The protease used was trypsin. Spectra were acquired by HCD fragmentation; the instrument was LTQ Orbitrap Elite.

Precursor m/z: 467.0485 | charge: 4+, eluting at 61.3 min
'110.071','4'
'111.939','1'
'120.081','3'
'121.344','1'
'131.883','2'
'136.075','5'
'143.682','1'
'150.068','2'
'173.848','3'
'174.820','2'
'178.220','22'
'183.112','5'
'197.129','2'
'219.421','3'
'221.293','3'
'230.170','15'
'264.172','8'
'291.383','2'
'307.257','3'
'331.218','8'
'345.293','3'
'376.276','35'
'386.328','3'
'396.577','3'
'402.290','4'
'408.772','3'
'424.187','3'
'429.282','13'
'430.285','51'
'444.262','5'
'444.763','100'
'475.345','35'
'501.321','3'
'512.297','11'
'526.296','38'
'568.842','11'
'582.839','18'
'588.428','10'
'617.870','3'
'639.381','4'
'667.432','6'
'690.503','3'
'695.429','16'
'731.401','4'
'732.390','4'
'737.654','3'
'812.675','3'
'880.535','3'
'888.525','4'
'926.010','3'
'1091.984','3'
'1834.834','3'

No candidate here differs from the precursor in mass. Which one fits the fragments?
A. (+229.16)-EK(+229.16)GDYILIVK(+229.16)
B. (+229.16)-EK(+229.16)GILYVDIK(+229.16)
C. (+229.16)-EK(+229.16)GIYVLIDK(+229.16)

Final answer: A, (+229.16)-EK(+229.16)GDYILIVK(+229.16).

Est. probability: 99%
Marked peaks: 376.28: y1; 475.35: y2; 588.43: y3; 888.53: b4; 444.76: b4^2; 526.30: b5^2; 582.84: b6^2; 639.38: b7^2; 331.22: a1; 136.08: imm Y; 230.17: cleaved tag